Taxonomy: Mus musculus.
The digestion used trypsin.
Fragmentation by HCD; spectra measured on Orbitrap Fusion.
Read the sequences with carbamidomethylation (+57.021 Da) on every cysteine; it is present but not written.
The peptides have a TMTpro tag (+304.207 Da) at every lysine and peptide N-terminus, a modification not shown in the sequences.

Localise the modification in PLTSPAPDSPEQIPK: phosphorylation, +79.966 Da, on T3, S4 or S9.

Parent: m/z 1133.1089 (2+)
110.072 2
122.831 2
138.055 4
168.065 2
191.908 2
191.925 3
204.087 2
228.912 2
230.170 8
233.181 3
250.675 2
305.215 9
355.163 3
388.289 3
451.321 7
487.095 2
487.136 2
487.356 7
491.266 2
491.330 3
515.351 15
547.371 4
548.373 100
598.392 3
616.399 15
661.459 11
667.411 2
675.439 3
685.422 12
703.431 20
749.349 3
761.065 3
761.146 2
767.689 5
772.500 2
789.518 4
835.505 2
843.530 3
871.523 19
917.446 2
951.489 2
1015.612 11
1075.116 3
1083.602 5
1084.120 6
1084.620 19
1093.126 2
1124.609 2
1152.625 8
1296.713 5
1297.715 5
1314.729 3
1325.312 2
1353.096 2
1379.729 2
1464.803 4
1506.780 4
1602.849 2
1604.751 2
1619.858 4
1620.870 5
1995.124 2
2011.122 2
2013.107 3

The observation of b4 at 703.431, b6 at 871.523 and b8 at 1083.602 is consistent with S9 and inconsistent with S4. Placement on S9 fits b3 at 616.399, b4 at 703.431 and b6 at 871.523; placement on T3 does not. It sits on S9: PLTSPAPDS(+79.97)PEQIPK.

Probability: 99%
Peak annotations: cleaved tag 305.22, internal PEQ 355.16, y1 451.32, a2 487.36, b2 515.35, y2 548.37, b3-H2O 598.39, b3 616.40, y3 661.46, a4 675.44, b4-H2O 685.42, b4 703.43, y4 789.52, a6 843.53, b6 871.52, y6 1015.61, b8 1083.60, p-H3PO4++ 1084.12, b9-H3PO4 1152.63, y9-H3PO4 1296.71, y9-H3PO4 isotope 1297.72, y11-H3PO4 1464.80, b12-H3PO4 1506.78, b12 1604.75, b13-H3PO4 1619.86, b13-H3PO4 isotope 1620.87